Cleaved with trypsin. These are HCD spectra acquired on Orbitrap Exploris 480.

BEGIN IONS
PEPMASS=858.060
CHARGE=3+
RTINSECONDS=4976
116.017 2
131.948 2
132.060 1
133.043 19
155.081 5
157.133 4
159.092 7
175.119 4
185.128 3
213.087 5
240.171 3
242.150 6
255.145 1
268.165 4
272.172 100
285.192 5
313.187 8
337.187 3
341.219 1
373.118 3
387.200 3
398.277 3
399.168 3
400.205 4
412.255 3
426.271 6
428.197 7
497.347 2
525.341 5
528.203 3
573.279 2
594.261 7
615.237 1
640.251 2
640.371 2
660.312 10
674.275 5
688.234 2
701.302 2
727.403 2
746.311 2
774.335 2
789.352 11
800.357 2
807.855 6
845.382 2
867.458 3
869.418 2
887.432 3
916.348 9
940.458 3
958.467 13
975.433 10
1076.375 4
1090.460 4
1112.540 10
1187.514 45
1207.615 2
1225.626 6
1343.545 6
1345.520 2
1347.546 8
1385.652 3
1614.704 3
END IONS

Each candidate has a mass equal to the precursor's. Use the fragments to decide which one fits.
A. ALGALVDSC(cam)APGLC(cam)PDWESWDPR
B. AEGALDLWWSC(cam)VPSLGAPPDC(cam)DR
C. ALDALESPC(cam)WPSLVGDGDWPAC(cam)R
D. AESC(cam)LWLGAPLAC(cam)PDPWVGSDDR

A fits best. Tally of matched b and y ions: 26 for A, 1 for B, 2 for C and 1 for D.

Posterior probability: 99%
Interpreted peaks: immonium C(cam) at 133.043, int. PG at 155.081, a2 at 157.133, immonium W at 159.092, y1 at 175.119, b2 at 185.128, int. PD at 213.087, b3 at 242.150, y2-NH3 at 255.145, int. PGL at 268.165, y2 at 272.172, a4 at 285.192, b4 at 313.187, int. GALV at 341.219, int. C(cam)PD at 373.118, y3 at 387.200, a5 at 398.277, int. PDW at 399.168, b5 at 426.271, int. PGLC(cam) at 428.197, a6 at 497.347, b6 at 525.341, y4 at 573.279, y9²⁺ at 594.261, b7 at 640.371, y5 at 660.312, y10²⁺ at 674.275, b8 at 727.403, y6 at 789.352, y13²⁺ at 807.855, b9-H2O at 869.418, b9 at 887.432, b10-H2O at 940.458, b10 at 958.467, y7 at 975.433, y8 at 1090.460, b12 at 1112.540, y9 at 1187.514, b13-H2O at 1207.615, b13 at 1225.626, y10 at 1347.546, b14 at 1385.652, y13 at 1614.704